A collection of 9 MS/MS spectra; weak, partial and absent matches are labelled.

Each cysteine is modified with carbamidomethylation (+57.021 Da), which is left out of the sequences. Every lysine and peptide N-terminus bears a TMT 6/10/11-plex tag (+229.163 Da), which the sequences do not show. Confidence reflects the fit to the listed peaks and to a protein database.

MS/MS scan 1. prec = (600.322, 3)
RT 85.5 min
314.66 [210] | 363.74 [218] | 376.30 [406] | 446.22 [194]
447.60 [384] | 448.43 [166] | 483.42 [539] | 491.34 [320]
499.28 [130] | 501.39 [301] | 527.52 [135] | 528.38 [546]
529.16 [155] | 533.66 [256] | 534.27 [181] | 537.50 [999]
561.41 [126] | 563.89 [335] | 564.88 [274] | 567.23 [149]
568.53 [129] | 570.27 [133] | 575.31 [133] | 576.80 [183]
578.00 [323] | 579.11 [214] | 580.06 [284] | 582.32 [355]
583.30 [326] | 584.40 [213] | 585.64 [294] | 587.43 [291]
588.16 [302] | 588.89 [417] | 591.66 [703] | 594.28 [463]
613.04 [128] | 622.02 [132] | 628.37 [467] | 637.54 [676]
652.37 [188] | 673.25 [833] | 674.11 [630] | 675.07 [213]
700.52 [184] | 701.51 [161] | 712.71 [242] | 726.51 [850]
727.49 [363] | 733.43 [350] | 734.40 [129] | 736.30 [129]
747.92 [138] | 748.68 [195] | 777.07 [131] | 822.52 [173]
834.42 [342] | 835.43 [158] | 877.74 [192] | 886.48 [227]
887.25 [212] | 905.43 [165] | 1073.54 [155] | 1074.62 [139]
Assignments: 446.22 -> y4, 561.41 -> y5, 733.43 -> y7, 834.42 -> y8, 905.43 -> y9, 1073.54 -> y11, 537.50 -> y11^2+, 736.30 -> y15^2+, 501.39 -> b3, 726.51 -> b5, 483.42 -> b8^2+, 591.66 -> b10^2+, 727.49 -> b5 13C, 734.40 -> y7 13C, 835.43 -> y8 13C
Suggested sequence: VTAPQPAATN(deam)GDLASR
Probability correct: 95%
Could also be: none

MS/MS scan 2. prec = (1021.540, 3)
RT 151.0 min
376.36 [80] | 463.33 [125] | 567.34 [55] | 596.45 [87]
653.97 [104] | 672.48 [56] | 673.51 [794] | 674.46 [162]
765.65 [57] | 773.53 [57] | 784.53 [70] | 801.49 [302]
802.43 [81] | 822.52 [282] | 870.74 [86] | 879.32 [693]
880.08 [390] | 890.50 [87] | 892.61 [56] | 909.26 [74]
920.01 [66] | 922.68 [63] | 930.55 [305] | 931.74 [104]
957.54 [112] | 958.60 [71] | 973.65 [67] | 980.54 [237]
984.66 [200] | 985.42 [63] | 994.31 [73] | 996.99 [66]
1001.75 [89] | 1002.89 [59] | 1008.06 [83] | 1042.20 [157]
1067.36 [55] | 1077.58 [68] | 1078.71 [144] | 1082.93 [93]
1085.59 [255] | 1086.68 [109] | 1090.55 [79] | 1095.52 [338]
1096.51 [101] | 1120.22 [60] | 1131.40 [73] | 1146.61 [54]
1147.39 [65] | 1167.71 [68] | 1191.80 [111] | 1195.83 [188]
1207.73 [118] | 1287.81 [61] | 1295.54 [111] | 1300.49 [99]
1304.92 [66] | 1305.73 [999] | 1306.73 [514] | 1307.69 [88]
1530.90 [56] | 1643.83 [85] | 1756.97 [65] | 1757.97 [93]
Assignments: 376.36 -> y1, 463.33 -> y2, 673.51 -> y4, 801.49 -> y5, 930.55 -> y6, 1191.80 -> y9, 596.45 -> y9^2+, 1306.73 -> y10, 653.97 -> y10^2+, 1757.97 -> y14, 1042.20 -> y17^2+, 980.54 -> b6, 1095.52 -> b7, 1305.73 -> b9, 1530.90 -> b11, 1643.83 -> b12, 1756.97 -> b13, 1067.36 -> b17^2+, 1195.83 -> b19^2+, 784.53 -> y5-NH3, 1207.73 -> b9-H3PO4, 1287.81 -> b9-H2O, 773.53 -> b12-H3PO4^2+, 1082.93 -> b18-H3PO4^2+, 1146.61 -> b19-H3PO4^2+, 879.32 -> b13^2+ or y14^2+, 984.66 -> y16^2+ or b16-H2O^2+, 674.46 -> y4 13C, 802.43 -> y5 13C, 931.74 -> y6 13C, 1096.51 -> b7 13C, 1307.69 -> y10 13C
Suggested sequence: IIS(ph)VEEDPLPQLLDGGFEQPLSK
Probability correct: 90%
Could also be: none

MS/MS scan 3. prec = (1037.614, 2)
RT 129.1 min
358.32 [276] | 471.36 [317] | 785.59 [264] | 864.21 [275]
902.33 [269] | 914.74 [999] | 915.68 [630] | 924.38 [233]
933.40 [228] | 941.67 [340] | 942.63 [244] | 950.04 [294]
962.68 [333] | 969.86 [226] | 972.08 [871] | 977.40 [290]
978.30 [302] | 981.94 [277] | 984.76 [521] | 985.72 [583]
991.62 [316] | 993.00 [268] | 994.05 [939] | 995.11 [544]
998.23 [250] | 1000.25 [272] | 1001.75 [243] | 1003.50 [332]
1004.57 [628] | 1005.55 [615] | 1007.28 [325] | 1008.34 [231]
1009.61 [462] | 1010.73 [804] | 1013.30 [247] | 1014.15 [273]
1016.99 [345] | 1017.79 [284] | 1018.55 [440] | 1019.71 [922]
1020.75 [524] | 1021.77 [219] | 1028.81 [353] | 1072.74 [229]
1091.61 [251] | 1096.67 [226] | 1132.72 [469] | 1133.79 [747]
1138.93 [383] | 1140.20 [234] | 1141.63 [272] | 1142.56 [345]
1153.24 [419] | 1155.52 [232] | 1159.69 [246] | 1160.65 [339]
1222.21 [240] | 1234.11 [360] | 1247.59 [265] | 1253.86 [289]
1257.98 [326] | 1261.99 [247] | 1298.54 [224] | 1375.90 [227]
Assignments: 914.74 -> y6, 1132.72 -> y8, 1375.90 -> y11, 358.32 -> b1, 471.36 -> b2, 785.59 -> b5, 941.67 -> b7, 1159.69 -> b9, 1010.73 -> b8-H2O, 1141.63 -> b9-H2O, 915.68 -> y6 13C, 942.63 -> b7 13C
Suggested sequence: QLLNSGVSMPVIQTK as its M+1 isotope
Probability correct: 99%
Could also be: none

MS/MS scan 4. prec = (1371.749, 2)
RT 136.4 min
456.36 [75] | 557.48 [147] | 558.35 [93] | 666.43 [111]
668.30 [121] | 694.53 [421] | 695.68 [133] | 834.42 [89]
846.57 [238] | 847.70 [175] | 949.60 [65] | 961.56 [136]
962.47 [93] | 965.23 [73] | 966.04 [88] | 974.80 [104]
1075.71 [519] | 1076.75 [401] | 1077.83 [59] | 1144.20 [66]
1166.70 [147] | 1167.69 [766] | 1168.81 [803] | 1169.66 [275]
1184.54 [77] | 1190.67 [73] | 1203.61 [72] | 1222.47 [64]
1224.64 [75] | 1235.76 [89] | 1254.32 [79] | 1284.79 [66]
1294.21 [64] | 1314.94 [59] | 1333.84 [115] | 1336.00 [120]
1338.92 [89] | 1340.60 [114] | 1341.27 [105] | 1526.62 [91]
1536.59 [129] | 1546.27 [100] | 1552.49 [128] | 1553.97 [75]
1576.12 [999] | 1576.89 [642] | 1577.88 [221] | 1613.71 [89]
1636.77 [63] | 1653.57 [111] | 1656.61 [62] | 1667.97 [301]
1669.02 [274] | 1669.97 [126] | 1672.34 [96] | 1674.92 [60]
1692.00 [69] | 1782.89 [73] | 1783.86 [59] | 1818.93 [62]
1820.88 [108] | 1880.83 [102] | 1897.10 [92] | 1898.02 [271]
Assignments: 846.57 -> y5, 961.56 -> y6, 1075.71 -> y7, 1190.67 -> y8, 1576.12 -> y12, 1144.20 -> y18^2+, 456.36 -> b2, 557.48 -> b3, 694.53 -> b4, 1167.69 -> b8, 1224.64 -> b9, 1338.92 -> b10, 1667.97 -> b13, 834.42 -> b13^2+, 1897.10 -> b15, 666.43 -> a4, 695.68 -> b4 13C, 962.47 -> y6 13C, 1076.75 -> y7 13C, 1669.02 -> b13 13C
Suggested sequence: IITHPNFN(deam)GNTLDNDIMLIK
Probability correct: 95%
Could also be: none

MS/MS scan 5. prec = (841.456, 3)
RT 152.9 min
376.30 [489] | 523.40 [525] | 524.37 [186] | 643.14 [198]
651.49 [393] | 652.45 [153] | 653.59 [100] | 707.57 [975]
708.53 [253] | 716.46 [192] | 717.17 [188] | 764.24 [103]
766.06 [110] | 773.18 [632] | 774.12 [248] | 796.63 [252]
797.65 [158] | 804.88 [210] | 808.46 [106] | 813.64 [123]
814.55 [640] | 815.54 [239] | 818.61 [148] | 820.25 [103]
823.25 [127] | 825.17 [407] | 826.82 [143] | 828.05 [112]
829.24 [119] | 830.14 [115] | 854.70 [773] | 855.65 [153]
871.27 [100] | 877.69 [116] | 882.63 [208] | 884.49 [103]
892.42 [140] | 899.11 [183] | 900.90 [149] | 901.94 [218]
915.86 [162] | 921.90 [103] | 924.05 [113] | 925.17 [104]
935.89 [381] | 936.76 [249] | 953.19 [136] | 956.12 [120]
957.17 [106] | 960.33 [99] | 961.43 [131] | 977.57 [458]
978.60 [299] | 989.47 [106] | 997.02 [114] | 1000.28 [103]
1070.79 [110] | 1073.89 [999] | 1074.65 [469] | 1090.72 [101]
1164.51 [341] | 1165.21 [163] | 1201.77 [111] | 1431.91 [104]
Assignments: 376.30 -> y1, 523.40 -> y2, 651.49 -> y3, 814.55 -> y4, 977.57 -> y5, 1090.72 -> y6, 796.63 -> b5, 1070.79 -> b7, 1201.77 -> b8, 1431.91 -> b10, 716.46 -> b10^2+, 773.18 -> b11^2+, 854.70 -> b12^2+, 935.89 -> b13^2+, 1000.28 -> b14^2+, 1073.89 -> b15^2+, 643.14 -> b9-H2O^2+, 707.57 -> b10-H2O^2+, 882.63 -> a6, 524.37 -> y2 13C, 652.45 -> y3 13C, 797.65 -> b5 13C, 815.54 -> y4 13C, 978.60 -> y5 13C
Suggested sequence: LQVLLNCMTEIYYQFK as its M+1 isotope
Probability correct: 75%
Could also be: LQVLLN(deam)CMTEIYYQFK (prob. 15%); LQVLLNCMTEIYYQ(deam)FK (prob. 5%)

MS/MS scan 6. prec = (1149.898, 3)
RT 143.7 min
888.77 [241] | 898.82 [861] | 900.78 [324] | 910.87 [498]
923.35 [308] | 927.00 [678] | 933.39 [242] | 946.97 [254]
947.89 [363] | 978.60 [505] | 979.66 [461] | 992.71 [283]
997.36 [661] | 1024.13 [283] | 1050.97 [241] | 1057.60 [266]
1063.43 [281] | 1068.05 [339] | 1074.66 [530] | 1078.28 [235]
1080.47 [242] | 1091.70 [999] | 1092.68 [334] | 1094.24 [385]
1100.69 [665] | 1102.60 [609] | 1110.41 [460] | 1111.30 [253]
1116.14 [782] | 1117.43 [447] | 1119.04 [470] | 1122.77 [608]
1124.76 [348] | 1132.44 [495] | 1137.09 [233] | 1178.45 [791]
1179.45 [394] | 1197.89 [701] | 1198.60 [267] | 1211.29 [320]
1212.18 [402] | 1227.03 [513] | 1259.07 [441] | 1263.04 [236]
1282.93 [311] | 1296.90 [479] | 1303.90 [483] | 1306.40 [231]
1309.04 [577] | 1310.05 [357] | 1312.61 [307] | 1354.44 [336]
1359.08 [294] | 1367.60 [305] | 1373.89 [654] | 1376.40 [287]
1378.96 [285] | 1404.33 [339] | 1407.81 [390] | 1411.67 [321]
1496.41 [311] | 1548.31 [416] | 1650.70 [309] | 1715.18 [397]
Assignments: 1312.61 -> y9, 1178.45 -> y18^2+, 978.60 -> b8, 1091.70 -> b9, 946.97 -> b16^2+, 1132.44 -> b19^2+, 1263.04 -> b21^2+, 1092.68 -> b9 13C
Suggested sequence: SGSSMEAVLPIMSQFPEIETCVECSAK as its M+2 isotope
Probability correct: 30%
Could also be: SGSSMEAVLPIMSQ(deam)FPEIETCVECSAK as its M+1 isotope (prob. 20%)

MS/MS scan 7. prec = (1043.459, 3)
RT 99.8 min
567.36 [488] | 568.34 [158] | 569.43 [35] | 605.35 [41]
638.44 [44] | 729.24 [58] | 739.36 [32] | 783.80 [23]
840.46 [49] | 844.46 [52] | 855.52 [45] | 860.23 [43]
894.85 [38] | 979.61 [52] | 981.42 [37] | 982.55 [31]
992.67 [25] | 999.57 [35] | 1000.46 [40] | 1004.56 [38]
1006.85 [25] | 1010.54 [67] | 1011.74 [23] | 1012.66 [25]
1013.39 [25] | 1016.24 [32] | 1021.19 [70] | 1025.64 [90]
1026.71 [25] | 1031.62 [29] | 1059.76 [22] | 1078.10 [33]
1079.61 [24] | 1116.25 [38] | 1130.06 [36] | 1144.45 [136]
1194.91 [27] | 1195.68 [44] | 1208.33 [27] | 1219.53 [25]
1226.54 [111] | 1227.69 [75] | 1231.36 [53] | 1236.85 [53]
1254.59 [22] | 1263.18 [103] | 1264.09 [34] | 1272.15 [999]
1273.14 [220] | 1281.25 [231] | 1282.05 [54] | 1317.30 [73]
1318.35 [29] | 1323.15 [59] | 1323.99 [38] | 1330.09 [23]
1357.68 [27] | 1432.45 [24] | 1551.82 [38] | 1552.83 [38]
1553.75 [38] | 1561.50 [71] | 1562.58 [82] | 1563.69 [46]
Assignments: 567.36 -> y5, 638.44 -> y6, 739.36 -> y7, 840.46 -> y8, 1010.54 -> y10, 1432.45 -> b9, 1561.50 -> b10, 1144.45 -> b18^2+, 1281.25 -> b21^2+, 1272.15 -> b21-H2O^2+, 568.34 -> y5 13C, 1011.74 -> y10 13C, 1562.58 -> b10 13C
Suggested sequence: MCYQCESEDEPQ(deam)ADGSGLTTAPPTPR as its M+1 isotope
Probability correct: 55%
Could also be: MCYQ(deam)CESEDEPQADGSGLTTAPPTPR as its M+1 isotope (prob. 20%); MCYQCESEDEPQADGSGLTTAPPTPR as its M+2 isotope (prob. 10%)

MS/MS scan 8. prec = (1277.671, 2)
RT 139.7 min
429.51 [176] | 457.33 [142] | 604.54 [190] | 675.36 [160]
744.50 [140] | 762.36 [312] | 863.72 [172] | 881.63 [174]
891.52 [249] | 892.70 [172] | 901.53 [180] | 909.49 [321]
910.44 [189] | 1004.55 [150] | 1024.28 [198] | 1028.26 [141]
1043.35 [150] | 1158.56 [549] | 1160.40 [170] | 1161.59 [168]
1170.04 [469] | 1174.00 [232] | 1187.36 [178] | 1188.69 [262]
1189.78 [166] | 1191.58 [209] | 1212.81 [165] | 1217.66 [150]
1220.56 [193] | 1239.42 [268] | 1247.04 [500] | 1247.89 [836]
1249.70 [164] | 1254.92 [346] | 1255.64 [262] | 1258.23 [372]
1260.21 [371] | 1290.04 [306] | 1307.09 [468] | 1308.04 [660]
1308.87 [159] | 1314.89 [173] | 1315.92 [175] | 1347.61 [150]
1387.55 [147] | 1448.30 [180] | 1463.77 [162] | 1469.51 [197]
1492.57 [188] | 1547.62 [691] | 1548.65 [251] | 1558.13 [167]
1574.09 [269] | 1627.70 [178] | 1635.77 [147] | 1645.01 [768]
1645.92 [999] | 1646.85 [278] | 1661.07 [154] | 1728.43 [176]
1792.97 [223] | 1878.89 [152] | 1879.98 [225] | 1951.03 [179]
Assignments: 901.53 -> y5, 1188.69 -> y8, 1547.62 -> y11, 1645.01 -> y12, 1878.89 -> y14, 457.33 -> b2, 604.54 -> b3, 675.36 -> b4, 762.36 -> b5, 909.49 -> b6, 1627.70 -> y12-NH3, 744.50 -> b5-H2O, 891.52 -> b6-H2O, 1347.61 -> b10-H2O, 1635.77 -> b13-NH3, 881.63 -> a6, 892.70 -> b6-H2O 13C, 910.44 -> b6 13C, 1189.78 -> y8 13C, 1548.65 -> y11 13C
Suggested sequence: NLFASFPTEESSINYTFK as its M+1 isotope
Probability correct: 85%
Could also be: none

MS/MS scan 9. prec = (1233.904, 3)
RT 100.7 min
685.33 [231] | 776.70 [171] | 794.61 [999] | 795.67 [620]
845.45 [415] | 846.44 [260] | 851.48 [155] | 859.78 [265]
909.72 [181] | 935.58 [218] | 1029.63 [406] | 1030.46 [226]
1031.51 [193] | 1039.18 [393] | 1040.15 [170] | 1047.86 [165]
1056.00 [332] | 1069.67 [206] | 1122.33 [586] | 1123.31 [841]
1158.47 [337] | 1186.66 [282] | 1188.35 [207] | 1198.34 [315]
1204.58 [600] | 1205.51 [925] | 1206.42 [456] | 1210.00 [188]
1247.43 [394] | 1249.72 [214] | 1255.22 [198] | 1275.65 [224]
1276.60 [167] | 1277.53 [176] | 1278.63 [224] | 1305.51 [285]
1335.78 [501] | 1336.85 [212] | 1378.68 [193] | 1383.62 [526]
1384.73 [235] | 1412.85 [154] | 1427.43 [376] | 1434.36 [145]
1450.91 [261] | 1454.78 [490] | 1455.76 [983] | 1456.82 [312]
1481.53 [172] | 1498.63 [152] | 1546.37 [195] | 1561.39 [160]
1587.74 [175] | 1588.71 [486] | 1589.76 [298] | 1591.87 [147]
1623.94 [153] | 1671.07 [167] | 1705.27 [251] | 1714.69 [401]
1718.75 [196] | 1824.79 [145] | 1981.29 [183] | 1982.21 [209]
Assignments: 1204.58 -> y11, 1275.65 -> y12, 1587.74 -> y15, 794.61 -> y15^2+, 1122.33 -> y22^2+, 845.45 -> b5, 1029.63 -> b7, 1383.62 -> b10, 1454.78 -> b11, 1247.43 -> b22^2+, 1186.66 -> y11-H2O, 846.44 -> b5 13C, 1030.46 -> b7 13C, 1276.60 -> y12 13C, 1384.73 -> b10 13C
Suggested sequence: VSWENPSPQEAPAAESAEPSQAPCSETSEAAPR as its M+3 isotope
Probability correct: 65%
Could also be: VSWEN(deam)PSPQEAPAAESAEPSQAPCSETSEAAPR as its M+2 isotope (prob. 10%); VSWENPSPQ(deam)EAPAAESAEPSQAPCSETSEAAPR as its M+2 isotope (prob. 10%); VSWENPSPQEAPAAESAEPSQ(deam)APCSETSEAAPR as its M+2 isotope (prob. 5%)

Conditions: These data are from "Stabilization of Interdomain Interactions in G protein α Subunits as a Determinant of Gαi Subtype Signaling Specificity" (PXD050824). The biological material was derived from Homo sapiens. The proteins had been digested by trypsin. Which instrument and fragmentation? Orbitrap Fusion and CID. Fragments were measured at unit resolution, so match them within 0.5 m/z.